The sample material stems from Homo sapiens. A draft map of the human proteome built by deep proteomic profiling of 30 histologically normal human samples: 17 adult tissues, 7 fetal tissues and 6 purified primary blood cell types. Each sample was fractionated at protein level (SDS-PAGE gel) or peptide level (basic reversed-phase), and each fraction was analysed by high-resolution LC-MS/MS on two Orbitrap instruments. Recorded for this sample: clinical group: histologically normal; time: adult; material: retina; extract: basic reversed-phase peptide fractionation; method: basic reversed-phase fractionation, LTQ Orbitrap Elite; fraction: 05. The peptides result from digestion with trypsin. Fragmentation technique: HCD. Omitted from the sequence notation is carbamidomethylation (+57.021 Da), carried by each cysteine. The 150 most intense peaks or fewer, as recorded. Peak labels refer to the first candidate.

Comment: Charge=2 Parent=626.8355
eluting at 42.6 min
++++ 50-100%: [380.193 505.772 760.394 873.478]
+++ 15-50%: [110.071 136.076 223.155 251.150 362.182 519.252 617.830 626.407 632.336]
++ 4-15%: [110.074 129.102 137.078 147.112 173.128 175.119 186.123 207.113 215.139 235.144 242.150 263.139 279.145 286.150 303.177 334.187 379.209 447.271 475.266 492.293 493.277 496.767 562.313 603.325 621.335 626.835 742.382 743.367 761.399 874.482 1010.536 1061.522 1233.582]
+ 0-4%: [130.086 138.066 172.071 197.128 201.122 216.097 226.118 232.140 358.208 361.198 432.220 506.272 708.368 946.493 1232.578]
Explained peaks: 110.071: immonium H | 173.128: int IS-CO | 175.119: y1 | 201.122: int IS | 215.139: a2 | 223.155: int LH-CO | 232.140: y2 | 242.150: int LQ | 251.150: int LH | 286.150: y3-NH3 | 303.177: y3 | 362.182: b3-H2O | 379.209: int HLQ | 380.193: b3 | 432.220: y4 | 475.266: b4-H2O | 492.293: int LHLQ | 493.277: b4 | 496.767: y9-H2O++ | 505.772: y9++ | 506.272: y9++ isotope | 519.252: y5 | 562.313: y10++ | 603.325: b5-H2O | 617.830: p-H2O++ | 621.335: b5 | 626.835: p++ | 632.336: y6 | 742.382: y7-H2O | 743.367: y7-NH3 | 760.394: y7 | 761.399: y7 isotope | 873.478: y8 | 874.482: y8 isotope | 1010.536: y9 | 1061.522: b10-NH3
Suggested sequence: ELHLQISEAGR (confidence 99%)
Elemental formula: C53H89N17O18; Monoisotopic mass: 1251.6571 Da; Share of listed intensity explained: 83%; From protein: C2 domain-containing protein 2 (C2CD2, Q9Y426); Protein positions: 326-336; Organism: Homo sapiens; Neutral mass: 1251.656 Da; Order taken from the database: none